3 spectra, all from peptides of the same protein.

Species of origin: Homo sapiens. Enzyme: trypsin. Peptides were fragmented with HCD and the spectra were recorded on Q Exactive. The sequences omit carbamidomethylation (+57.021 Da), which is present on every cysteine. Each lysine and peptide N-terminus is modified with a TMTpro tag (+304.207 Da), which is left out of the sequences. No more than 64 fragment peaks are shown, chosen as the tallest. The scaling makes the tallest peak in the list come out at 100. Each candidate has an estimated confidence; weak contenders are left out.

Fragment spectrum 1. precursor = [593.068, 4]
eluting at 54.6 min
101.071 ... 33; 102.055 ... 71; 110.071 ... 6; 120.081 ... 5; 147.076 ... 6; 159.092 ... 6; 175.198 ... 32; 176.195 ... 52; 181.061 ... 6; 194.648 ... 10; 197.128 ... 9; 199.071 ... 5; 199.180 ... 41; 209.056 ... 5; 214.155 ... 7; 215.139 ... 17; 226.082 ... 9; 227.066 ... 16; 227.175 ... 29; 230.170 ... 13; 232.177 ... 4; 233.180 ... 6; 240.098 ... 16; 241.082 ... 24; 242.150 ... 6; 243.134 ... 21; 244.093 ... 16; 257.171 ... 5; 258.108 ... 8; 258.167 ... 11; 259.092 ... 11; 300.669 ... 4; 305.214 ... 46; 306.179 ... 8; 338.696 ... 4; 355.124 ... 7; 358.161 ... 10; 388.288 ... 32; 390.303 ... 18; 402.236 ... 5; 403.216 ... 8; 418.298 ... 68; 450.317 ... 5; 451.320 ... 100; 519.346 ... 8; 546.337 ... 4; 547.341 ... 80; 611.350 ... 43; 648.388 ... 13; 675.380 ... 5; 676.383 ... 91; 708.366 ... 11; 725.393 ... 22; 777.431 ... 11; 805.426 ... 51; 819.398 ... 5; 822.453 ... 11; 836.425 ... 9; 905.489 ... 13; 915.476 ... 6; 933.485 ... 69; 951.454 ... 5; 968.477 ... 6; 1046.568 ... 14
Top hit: LEEEQIILEDQNCK
Est. probability: 0.99
Peak labels:
451.320,y1+
676.383,b3+
547.341,b2+
102.055,Imm-E
933.485,b5+
418.298,b1+
805.426,b4+
305.214,cleaved tag
611.350,y2+
199.180,int(II-CO)
101.071,Imm-Q
227.175,int(II)
241.082,int(EE-H2O)
725.393,y3+
243.134,int(LE)
390.303,a1+
215.139,int(LE-CO)
244.093,int(DQ)
240.098,int(EQ-H2O)
1046.568,b6+
648.388,a3+
905.489,a5+
708.366,y3-NH3+
259.092,int(EE)
777.431,a4+
358.161,int(LED)
836.425,y4-NH3+
306.179,y2++
258.108,int(EQ)
519.346,a2+
214.155,int(QI-CO)
968.477,y5+
242.150,int(QI)
915.476,b5-H2O+
951.454,y5-NH3+

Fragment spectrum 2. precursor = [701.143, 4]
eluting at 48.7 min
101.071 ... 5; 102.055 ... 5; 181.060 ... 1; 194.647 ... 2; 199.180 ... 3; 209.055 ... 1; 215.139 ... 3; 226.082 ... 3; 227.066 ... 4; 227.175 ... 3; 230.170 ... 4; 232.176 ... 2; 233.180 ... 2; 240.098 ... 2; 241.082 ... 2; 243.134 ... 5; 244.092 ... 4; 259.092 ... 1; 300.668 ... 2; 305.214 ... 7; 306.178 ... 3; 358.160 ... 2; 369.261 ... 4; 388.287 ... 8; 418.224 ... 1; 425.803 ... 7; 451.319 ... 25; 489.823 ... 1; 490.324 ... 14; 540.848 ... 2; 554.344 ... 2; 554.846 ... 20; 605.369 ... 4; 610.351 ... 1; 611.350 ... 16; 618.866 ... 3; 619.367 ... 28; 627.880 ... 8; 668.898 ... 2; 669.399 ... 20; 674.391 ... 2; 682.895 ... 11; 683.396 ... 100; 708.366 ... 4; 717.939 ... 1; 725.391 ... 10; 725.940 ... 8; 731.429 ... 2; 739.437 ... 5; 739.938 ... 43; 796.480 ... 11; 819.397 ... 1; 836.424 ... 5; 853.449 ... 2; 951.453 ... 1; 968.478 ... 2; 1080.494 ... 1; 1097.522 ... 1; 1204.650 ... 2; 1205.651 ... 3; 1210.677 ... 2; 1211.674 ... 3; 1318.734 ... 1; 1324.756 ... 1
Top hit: KLEEEQIILEDQNCK
Est. probability: 0.99
Peak labels:
683.396,b6++
739.938,b7++
619.367,b5++
451.319,y1+
554.846,b4++
611.350,y2+
490.324,b3++
796.480,b8++
725.391,y3+
305.214,cleaved tag
425.803,b2++
102.055,Imm-E
101.071,Imm-Q
243.134,int(LE)
836.424,y4-NH3+
369.261,b1++
244.092,int(DQ)
708.366,y3-NH3+
199.180,int(II-CO)
215.139,int(LE-CO)
227.175,int(II)
306.178,y2++
968.478,y5+
674.391,b6-H2O++
358.160,int(LED)
241.082,int(EE-H2O)
853.449,y4+
731.429,b7-NH3++
1097.522,y6+
1080.494,y6-NH3+
951.453,y5-NH3+
259.092,int(EE)

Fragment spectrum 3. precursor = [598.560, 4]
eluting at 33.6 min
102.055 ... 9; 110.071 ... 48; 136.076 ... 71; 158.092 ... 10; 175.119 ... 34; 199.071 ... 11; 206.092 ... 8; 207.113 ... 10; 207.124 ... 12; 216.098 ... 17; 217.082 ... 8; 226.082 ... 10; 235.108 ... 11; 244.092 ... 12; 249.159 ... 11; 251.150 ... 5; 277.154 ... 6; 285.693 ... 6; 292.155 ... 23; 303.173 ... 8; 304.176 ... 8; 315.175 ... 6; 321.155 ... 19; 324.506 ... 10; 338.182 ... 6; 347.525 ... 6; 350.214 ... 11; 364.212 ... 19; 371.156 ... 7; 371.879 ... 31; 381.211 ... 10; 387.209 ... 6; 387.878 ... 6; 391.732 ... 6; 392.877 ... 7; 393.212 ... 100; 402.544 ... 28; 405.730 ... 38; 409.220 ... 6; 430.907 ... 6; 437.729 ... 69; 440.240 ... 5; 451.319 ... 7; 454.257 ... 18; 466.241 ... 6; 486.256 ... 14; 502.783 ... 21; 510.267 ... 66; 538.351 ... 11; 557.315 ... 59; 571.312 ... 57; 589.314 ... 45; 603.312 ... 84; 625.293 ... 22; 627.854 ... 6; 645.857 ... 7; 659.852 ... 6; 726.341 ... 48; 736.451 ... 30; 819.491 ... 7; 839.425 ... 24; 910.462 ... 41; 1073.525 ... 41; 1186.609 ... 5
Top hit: RHEM[+15.9949]PPHIYAITDTAYR
Est. probability: 0.99
Peak labels:
603.312,b7++
136.076,Imm-Y
437.729,b4++
510.267,y4+
726.341,y6+
110.071,Imm-H
910.462,y8+
1073.525,y9+
175.119,y1+
402.544,b7+++
839.425,y7+
292.155,b4+++
625.293,y5+
364.212,b3++
321.155,y2-NH3+
486.256,b5++
235.108,int(YA)
199.071,int(TD-H2O)
249.159,int(IY-CO)
207.113,int(YA-CO)
158.092,y1-NH3+
324.506,b5+++
102.055,Imm-E
217.082,int(TD)
277.154,int(IY)
409.220,y3+
659.852,b8++
338.182,y2+
440.240,b8+++
251.150,int(HI)
1186.609,y10+

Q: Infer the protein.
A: Myosin-9 (MYH9, P35579).